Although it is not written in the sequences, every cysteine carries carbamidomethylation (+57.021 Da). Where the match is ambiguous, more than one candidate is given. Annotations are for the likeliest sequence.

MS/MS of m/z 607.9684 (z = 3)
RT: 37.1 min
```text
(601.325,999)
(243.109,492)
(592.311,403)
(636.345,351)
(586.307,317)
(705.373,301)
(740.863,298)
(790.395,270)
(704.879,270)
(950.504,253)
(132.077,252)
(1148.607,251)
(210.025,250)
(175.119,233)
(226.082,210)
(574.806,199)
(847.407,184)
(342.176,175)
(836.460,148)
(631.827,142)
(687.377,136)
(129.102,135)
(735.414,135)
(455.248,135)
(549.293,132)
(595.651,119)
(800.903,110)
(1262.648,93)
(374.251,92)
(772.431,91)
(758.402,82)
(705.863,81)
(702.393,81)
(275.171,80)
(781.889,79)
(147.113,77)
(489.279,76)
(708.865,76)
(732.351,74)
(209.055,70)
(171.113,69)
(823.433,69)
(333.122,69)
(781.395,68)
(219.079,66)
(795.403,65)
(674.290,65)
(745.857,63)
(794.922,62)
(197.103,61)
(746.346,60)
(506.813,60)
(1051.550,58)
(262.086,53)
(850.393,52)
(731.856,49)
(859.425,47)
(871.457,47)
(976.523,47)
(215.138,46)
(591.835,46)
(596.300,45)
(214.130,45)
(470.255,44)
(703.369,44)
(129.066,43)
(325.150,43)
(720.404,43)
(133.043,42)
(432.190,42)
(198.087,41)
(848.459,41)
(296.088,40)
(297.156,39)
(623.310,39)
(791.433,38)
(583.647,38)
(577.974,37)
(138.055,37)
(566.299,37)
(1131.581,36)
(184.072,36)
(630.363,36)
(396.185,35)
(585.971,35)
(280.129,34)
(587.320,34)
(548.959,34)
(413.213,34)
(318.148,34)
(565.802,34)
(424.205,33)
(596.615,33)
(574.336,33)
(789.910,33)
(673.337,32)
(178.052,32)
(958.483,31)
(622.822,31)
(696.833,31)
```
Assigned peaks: y1 = 175.119, y3 = 374.251, y4 = 489.279, y5 = 636.345, y6 = 735.414, y7 = 836.460, y8 = 950.504, y9 = 1051.550, y10 = 1148.607, y10^2 = 574.806, y11 = 1262.648, y11^2 = 631.827, y13^2 = 740.863, y14^2 = 790.395, b2 = 243.109, b3 = 342.176, b4 = 413.213, b6 = 674.290, y10-NH3 = 1131.581, y10-H2O^2 = 565.802, y11-H2O^2 = 622.822, y11-NH3^2 = 623.310, y12-NH3^2 = 696.833, y13-CH4SO^2 = 708.865, y13-H2O^2 = 731.856, y13-NH3^2 = 732.351, y14-CH4SO^2 = 758.402, y14-H2O^2 = 781.395, y14-NH3^2 = 781.889, b2-NH3 = 226.082, b3-NH3 = 325.150, b4-NH3 = 396.185, VAM[Oxidation] internal = 318.148, AM[Oxidation]N internal = 333.122, VAM[Oxidation]N internal = 432.190, y10-H2O^2 13C = 566.299
Potential peptides:
* NQVAM[Oxidation]NPTNTVFDAKR, 99%
Chemical formula: C76H124N24O26S
Theoretical neutral mass: 1820.8839 Da
Precursor mass error: -0.3 ppm
Share of listed intensity explained: 42%
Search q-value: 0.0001
Likely co-fragmented peptide: EIVHIQAGQCGNQIGAK/3 at m/z 608.31, with y1 = 147.113, y3 = 275.171, y7 = 687.377, b6 = 720.404, y8 = 847.407, b8 = 848.459, b9 = 976.523

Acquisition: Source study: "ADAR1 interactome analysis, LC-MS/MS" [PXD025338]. The sample analysed here came from Homo sapiens. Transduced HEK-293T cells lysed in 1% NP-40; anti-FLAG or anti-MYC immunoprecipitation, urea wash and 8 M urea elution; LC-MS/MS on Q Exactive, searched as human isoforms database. Conditions of this sample: strain: HEK-293T; material: cells. The proteins were cleaved with trypsin. Data were collected with HCD fragmentation on Q Exactive.